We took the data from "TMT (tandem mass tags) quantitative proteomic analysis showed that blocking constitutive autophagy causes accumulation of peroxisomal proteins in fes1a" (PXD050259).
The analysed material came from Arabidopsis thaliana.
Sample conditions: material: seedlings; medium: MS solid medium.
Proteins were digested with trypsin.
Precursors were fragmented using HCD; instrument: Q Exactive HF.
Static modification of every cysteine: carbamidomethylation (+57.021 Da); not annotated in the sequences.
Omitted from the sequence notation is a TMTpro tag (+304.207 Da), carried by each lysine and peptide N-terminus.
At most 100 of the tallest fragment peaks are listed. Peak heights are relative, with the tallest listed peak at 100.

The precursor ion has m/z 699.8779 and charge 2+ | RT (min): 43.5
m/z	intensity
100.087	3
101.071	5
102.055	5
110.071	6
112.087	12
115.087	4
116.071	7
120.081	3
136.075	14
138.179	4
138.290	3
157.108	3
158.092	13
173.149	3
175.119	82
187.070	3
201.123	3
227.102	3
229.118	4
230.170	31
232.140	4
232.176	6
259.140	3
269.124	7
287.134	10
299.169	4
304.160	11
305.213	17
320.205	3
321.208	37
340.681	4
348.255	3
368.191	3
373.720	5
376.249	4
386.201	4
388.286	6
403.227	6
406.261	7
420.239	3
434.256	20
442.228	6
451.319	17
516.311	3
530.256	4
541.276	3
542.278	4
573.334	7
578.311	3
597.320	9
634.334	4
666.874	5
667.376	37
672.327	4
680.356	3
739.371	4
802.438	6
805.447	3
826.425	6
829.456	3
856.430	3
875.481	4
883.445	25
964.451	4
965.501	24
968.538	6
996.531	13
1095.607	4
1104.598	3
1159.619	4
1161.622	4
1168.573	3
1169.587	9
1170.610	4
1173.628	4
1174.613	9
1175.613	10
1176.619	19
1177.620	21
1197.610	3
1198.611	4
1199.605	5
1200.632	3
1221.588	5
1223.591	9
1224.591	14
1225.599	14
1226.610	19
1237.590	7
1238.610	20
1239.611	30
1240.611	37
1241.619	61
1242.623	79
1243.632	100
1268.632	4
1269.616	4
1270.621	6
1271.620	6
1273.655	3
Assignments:
- 101.07: Imm-Q
- 102.06: Imm-E
- 112.09: Imm-R-NH3
- 136.08: Imm-Y
- 157.11: y1-H2O
- 158.09: y1-NH3
- 175.12: y1
- 287.13: y2-NH3
- 299.17: internal QGL
- 304.16: y2
- 305.21: tag ion
- 386.20: y3-NH3
- 403.23: y3
- 406.26: a1
- 434.26: b1
- 516.31: y4
- 573.33: y5
- 597.32: b2
- 680.36: b3-H2O
- 802.44: y7
- 826.43: b4
- 883.45: b5
- 965.50: y8
- 968.54: a6
- 996.53: b6
- 1095.61: b7
Proposed sequence: EYTQGLVER 0.99
Molecular formula: C55[13C]7H100N14[15N]2O20 | Theoretical neutral mass: 1397.7475 Da | Share of listed intensity explained: 29% | Backbone bonds with an ion: 7 of 8 | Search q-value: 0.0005 | Order taken from the database: T3-Q4